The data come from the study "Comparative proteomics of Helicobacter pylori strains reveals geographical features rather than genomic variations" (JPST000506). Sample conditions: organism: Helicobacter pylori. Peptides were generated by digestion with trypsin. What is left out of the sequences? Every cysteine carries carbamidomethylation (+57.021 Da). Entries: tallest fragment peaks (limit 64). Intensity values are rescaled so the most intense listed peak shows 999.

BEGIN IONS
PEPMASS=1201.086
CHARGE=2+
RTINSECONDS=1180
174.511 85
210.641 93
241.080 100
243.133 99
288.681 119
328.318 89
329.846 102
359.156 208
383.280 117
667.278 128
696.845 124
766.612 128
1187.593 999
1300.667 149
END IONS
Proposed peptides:
1. ELETQEELEIPKEETQEQAK (60%)
Fragment ions: 243.13 (b2), 359.16 (int(ETQ)), 1187.59 (y10), 1300.67 (y11)